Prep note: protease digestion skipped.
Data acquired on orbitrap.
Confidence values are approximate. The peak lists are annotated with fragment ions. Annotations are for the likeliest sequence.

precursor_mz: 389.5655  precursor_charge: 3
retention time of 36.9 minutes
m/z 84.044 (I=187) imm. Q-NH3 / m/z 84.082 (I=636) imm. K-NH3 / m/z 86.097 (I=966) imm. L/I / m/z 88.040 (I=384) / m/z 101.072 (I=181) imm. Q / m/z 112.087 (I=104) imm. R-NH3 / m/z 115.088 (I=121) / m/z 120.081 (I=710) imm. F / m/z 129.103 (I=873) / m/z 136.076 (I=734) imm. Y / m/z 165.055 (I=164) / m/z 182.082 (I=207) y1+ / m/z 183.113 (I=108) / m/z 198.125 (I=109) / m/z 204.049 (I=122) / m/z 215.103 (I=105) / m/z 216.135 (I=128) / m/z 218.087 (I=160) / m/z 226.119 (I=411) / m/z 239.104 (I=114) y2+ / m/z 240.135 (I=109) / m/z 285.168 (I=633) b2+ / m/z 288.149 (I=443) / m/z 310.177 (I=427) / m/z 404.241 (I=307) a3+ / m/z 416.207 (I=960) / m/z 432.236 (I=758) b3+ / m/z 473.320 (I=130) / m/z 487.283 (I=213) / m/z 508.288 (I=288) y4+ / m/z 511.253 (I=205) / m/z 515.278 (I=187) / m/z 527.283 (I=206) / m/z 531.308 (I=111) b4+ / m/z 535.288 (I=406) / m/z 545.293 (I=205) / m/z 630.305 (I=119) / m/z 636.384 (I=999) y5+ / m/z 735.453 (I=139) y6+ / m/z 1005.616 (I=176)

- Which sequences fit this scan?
  RQFVKRIGY
How sure: 0.99

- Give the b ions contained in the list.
  b2, b3 and b4.

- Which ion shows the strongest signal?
  Identity of m/z 636.384: y5+ - the last 5 residues (KRIGY), charge 1+.

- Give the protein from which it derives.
  Ectopic P granules protein 5 homolog (EPG5, Q9HCE0), residues 637 to 645.